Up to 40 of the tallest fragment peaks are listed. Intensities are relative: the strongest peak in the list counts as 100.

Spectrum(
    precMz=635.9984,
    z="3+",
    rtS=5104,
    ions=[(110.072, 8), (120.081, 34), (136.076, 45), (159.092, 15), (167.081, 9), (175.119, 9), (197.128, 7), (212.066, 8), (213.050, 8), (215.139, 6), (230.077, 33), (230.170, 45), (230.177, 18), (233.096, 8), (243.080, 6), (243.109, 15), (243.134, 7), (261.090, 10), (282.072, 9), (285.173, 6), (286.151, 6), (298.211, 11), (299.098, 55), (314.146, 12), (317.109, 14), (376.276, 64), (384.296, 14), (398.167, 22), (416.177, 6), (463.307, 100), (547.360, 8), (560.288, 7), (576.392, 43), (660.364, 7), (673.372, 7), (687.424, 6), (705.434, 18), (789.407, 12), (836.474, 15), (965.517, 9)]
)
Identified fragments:
376.276	y1 +K[+229.1629]
463.307	y2 +S
576.392	y3 +L
705.434	y4 +E
836.474	y5 +M
965.517	y6 +E
230.077	b2 +ND
317.109	b3 +S
416.177	b4 +V
687.424	y4-H2O
212.066	b2-H2O
213.050	b2-NH3
299.098	b3-H2O
398.167	b4-H2O
215.139	int. IE-CO
233.096	int. EM-CO
243.080	int. EM-H2O
243.109	int. AGGG
243.134	int. IE
261.090	int. EM
230.170	intact tag
Best hit: NDSVVAGGGAIEMELSK[+229.1629]
Estimated probability: 0.99
Modifications: a TMT 6/10/11-plex tag on K17 | Formula: C77[13C]4H137N20[15N]O29S | Mass error: +0.9 ppm | Taxon: Homo sapiens | Measured neutral mass: 1904.973 Da | Residues whose order the peaks leave open: N1-D2, V5-I11

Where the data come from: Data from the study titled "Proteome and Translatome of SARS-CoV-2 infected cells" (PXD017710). Sample from Homo sapiens. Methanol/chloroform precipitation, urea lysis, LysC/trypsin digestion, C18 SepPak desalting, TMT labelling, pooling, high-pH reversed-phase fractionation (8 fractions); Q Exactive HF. For digestion, trypsin was used. Instrument: Q Exactive HF, HCD.